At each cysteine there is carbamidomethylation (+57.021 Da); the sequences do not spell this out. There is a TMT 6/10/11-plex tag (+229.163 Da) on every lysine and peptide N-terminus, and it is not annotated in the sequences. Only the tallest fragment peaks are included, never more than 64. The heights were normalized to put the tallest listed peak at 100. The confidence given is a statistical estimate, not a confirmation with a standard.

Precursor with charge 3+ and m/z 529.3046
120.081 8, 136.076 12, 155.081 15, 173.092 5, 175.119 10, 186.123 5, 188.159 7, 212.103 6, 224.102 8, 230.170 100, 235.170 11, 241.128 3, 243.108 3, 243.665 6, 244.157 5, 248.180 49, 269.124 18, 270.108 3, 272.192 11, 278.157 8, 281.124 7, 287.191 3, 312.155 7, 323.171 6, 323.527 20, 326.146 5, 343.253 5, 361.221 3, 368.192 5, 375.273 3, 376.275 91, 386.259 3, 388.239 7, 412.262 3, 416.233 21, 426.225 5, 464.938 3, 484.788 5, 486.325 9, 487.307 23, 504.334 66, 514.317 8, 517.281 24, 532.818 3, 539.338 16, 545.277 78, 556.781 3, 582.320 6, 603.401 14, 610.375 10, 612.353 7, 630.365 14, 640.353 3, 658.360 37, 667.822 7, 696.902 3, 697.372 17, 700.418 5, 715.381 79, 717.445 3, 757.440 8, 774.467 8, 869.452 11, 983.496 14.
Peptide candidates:
1. GEELGPGNVQK, firm, 99%
Modified residues: only the fixed ones | Formula: C63[13C]8H118N16[15N]2O22 | Monoisotopic mass: 1584.8877 Da | Bonds covered: 10 of 10 | Protein: Mitochondrial carrier homolog 2 (MTCH2, Q9Y6C9) | Position in protein: 101-111 | Species: Homo sapiens
Assignments: GP internal at 155.081 | GPG internal at 212.103 | tag ion at 230.170 | y2-NH3++ at 244.157 | PGN internal at 269.124 | b1 at 287.191 | GPGN internal at 326.146 | PGNV internal at 368.192 | y1 at 376.275 | a2 at 388.239 | b2 at 416.233 | y2-H2O at 486.325 | y2-NH3 at 487.307 | y2 at 504.334 | a3 at 517.281 | b3 at 545.277 | y3 at 603.401 | a4 at 630.365 | b4-H2O at 640.353 | b4 at 658.360 | b5-H2O at 697.372 | y4-NH3 at 700.418 | b5 at 715.381 | y4 at 717.445 | y5-NH3 at 757.440 | y5 at 774.467 | b7 at 869.452 | b8 at 983.496

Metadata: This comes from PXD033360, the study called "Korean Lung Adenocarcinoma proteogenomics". Sampled organism(s): Homo sapiens. Sample details: material: lung tissue; clinical group: never-smoker lung adenocarcinoma without EGFR or ALK alteration; extract: tryptic peptides, high-pH reversed-phase fraction, global proteome; fraction: 3. The digest was prepared with trypsin. MS instrument: Q Exactive | fragmentation: HCD.